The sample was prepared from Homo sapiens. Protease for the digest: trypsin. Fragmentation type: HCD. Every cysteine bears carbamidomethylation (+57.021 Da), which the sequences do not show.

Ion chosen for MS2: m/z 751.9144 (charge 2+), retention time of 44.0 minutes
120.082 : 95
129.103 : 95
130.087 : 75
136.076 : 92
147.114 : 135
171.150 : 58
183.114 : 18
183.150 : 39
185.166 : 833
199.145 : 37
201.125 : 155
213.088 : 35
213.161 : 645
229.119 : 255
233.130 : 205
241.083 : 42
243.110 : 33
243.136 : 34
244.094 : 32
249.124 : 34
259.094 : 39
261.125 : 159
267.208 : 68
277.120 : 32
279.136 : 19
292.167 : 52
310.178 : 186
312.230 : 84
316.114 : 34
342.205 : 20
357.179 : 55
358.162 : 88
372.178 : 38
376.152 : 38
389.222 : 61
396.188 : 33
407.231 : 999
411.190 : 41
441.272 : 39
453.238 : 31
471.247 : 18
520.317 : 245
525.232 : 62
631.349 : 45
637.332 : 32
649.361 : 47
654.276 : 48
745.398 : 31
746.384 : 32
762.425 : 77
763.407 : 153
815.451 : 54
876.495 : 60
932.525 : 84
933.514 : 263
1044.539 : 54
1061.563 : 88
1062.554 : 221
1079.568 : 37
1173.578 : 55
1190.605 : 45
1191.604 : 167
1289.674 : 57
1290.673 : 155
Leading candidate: LVVEEGLNQ[Deamidated]LPYK
Conf.: favoured
Alternatives: LVVEEGLN[Deamidated]QLPYK (outside chance)
Interpreted peaks for the leading candidate: 129.10 y1-H2O, 130.09 y1-NH3, 136.08 imm. Y, 147.11 y1, 171.15 int. VV-CO, 185.17 a2, 199.15 int. VV, 201.13 int. VE-CO, 213.16 b2, 229.12 int. VE, 233.13 int. PY-CO, 241.08 int. EE-H2O, 243.14 int. Q[Deamidated]L, 244.09 int. NQ[Deamidated], 259.09 int. EE, 261.13 int. PY, 292.17 y2-H2O, 310.18 y2, 312.23 b3, 316.11 int. EEG, 357.18 int. LNQ[Deamidated], 358.16 int. VEE, 389.22 y3-H2O, 407.23 y3, 441.27 b4, 520.32 y4, 637.33 y11-NH3²⁺, 649.36 y5, 746.38 y6-NH3, 763.41 y6, 876.50 y7, 933.51 y8, 1044.54 y9-H2O, 1062.55 y9, 1079.57 b10-NH3, 1173.58 y10-H2O, 1191.60 y10, 1290.67 y11